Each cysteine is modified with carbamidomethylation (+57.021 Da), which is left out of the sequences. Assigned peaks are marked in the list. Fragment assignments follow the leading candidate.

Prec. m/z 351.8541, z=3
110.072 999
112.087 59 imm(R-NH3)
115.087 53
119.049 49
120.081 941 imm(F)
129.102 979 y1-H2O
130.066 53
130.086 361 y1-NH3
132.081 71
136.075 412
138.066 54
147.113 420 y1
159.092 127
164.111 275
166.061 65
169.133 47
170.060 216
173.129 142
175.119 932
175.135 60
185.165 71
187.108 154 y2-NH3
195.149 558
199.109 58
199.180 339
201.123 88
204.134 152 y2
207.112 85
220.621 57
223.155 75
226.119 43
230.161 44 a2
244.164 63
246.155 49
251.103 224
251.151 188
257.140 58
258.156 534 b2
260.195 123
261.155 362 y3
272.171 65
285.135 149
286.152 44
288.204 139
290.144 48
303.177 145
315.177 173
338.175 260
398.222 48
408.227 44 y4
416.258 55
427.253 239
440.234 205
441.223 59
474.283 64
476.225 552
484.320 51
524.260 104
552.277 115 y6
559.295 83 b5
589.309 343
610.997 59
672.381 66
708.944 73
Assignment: RTPFGSFGGK
Chance of being right: 99%
Monoisotopic mass: 1052.5403 Da | Protein: 3-ketoacyl-CoA thiolase, mitochondrial (408291, A0A7M7R2I6) | Protein positions: 15-24 | Order not shown by the fragments: R1-T2, P3-F4

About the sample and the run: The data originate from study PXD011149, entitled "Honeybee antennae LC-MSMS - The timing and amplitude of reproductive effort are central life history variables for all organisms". The biological source of the sample is Apis mellifera. Digestion: trypsin. The instrument in this experiment was Q Exactive.